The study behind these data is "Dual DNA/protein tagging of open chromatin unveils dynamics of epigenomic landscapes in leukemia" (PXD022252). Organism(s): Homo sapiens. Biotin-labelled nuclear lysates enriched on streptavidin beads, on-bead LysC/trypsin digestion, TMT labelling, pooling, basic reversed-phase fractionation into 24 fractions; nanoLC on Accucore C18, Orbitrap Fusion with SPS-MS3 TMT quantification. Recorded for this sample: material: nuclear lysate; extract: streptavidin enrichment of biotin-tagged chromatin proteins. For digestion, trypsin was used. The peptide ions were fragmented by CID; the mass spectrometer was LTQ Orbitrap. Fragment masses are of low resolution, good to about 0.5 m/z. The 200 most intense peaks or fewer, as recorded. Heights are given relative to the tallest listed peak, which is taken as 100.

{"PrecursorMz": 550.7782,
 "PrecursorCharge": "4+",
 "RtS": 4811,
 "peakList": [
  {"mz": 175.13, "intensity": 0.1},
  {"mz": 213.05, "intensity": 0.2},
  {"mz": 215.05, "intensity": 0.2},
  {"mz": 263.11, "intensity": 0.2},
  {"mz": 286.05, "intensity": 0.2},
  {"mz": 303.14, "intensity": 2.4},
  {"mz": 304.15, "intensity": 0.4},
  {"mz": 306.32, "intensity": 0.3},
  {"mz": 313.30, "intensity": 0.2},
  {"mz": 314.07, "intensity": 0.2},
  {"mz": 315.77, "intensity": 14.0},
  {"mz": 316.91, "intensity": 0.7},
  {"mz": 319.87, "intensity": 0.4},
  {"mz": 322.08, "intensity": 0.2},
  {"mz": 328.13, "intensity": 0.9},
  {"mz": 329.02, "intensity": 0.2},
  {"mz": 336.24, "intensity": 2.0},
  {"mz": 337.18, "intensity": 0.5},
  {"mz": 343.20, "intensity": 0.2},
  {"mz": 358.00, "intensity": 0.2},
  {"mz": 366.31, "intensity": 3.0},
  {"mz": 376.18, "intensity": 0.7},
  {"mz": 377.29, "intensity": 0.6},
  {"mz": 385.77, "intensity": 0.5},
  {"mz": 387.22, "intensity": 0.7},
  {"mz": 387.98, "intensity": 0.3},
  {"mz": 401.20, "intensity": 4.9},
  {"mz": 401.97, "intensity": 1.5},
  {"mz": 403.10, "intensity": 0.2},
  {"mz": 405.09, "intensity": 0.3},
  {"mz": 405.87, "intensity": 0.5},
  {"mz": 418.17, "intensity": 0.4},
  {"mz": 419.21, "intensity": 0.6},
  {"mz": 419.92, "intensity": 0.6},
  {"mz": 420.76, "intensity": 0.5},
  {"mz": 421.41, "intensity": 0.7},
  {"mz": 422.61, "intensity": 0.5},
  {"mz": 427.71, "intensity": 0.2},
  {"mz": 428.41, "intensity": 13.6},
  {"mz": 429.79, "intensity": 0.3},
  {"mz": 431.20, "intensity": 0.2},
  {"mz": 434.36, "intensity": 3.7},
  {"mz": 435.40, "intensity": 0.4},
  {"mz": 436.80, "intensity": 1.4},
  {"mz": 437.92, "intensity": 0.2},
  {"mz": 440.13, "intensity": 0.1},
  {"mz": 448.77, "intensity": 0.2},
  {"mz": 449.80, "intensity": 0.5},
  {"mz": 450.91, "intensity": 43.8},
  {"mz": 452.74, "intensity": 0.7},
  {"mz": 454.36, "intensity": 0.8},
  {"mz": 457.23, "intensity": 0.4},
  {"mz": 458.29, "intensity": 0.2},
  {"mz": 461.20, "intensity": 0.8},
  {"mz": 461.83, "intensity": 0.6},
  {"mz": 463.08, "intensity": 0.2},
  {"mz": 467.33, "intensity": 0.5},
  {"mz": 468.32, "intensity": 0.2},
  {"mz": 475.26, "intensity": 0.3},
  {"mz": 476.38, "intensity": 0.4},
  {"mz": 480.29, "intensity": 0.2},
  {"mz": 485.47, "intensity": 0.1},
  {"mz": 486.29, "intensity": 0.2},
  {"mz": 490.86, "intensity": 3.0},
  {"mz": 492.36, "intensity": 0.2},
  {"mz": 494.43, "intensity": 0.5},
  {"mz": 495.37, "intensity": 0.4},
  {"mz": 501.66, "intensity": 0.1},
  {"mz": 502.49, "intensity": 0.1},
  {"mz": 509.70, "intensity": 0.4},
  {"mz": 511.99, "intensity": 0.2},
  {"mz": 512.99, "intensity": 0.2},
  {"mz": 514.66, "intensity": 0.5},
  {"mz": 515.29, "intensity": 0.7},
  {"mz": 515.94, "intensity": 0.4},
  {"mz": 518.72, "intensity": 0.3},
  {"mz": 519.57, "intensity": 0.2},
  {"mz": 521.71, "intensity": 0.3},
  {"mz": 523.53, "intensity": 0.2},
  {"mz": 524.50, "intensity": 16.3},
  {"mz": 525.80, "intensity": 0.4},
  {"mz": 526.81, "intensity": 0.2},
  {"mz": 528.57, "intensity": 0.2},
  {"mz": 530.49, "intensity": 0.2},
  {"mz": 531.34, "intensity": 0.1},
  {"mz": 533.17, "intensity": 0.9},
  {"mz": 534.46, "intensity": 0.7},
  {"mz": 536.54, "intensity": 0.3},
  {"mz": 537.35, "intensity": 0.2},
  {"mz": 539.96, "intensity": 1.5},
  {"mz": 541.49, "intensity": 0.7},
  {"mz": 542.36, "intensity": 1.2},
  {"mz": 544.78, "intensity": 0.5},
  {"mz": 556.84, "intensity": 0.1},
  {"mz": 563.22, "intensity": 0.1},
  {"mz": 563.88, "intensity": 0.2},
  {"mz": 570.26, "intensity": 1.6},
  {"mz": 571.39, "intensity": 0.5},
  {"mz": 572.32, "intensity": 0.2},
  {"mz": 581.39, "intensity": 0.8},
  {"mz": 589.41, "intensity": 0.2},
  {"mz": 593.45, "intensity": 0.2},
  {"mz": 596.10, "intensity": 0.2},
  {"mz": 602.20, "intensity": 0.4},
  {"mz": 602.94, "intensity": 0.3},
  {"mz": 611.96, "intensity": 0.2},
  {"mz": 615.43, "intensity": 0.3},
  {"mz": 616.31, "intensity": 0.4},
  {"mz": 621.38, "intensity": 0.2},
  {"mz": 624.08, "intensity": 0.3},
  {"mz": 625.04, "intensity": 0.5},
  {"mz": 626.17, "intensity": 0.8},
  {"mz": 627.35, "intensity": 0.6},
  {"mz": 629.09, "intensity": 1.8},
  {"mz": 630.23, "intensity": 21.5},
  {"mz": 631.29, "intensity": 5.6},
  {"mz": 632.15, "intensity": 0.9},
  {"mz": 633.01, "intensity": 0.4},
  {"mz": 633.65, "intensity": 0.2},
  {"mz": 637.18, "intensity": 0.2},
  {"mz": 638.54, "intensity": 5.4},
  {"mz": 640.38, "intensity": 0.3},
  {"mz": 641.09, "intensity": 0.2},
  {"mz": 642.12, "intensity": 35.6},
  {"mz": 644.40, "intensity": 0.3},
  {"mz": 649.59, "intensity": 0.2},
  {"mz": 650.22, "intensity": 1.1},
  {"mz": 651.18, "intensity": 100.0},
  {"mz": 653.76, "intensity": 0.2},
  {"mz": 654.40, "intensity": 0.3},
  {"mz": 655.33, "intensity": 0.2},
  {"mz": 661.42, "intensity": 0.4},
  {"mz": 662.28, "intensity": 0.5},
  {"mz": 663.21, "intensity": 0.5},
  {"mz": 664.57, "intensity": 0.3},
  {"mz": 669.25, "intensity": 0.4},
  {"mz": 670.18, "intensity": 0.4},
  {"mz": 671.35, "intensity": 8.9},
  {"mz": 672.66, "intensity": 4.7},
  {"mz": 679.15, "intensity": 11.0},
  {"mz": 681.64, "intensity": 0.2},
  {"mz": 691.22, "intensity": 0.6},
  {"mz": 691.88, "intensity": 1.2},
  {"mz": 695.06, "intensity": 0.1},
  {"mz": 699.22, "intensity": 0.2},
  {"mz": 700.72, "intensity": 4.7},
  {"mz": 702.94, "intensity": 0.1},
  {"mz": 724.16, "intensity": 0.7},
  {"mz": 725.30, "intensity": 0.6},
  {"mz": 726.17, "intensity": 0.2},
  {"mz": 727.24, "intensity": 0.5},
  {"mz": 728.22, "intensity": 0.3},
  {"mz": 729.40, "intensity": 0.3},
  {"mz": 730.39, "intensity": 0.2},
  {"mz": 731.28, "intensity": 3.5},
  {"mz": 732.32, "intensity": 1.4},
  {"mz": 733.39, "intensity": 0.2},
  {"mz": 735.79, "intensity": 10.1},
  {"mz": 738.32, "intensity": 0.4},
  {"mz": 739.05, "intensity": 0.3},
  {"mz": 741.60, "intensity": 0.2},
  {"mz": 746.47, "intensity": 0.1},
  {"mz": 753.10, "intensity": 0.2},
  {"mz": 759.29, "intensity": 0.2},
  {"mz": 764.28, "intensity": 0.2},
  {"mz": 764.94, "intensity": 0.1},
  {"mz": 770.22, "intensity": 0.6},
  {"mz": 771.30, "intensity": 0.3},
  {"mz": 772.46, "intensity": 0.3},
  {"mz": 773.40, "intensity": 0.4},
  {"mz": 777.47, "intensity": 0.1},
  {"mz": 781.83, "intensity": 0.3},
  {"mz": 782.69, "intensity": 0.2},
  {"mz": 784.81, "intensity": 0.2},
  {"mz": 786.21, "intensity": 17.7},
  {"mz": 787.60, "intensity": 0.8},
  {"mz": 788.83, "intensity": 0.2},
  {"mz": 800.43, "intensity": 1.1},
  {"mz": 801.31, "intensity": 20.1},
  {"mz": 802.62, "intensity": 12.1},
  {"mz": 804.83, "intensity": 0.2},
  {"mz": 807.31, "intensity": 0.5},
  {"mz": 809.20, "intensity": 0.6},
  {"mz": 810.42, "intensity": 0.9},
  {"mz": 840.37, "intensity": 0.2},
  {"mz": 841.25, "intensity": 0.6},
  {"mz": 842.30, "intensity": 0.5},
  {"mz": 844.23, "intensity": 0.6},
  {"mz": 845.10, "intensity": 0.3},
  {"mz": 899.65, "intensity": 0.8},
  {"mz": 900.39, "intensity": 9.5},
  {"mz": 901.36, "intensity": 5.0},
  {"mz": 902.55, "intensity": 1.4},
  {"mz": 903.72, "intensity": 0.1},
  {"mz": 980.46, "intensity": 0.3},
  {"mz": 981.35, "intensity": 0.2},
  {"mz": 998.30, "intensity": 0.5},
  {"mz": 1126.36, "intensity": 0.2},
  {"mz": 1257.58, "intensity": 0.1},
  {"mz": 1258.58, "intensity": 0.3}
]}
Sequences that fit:
1. [TMT6plex]-FFGGYVPEMVLTPDDQR, 90%
Elemental formula: C98[13C]4H151N22[15N]O29S
Calculated mass: 2199.0873 Da
Error: -1.7 ppm
Explained intensity: 68%
Cleavages seen: 6 of 16
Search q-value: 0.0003
Source protein: Methionine--tRNA ligase, cytoplasmic (MARS1, P56192)
Organism: Homo sapiens
Ion assignments:
* 303.14 = y2
* 315.77 = y5^2+
* 366.31 = y6^2+
* 450.91 = b6^2+
* 630.23 = y5
* 631.29 = y5 M+1
* 642.12 = y11-18^2+ or y11-17^2+
* 651.18 = y11^2+
* 679.15 = b10^2+
* 700.72 = y12^2+
* 731.28 = y6
* 732.32 = y6 M+1
* 735.79 = b11^2+
* 786.21 = b12^2+
* 801.31 = b5 or y14-18^2+
* 900.39 = b6
* 901.36 = b6 M+1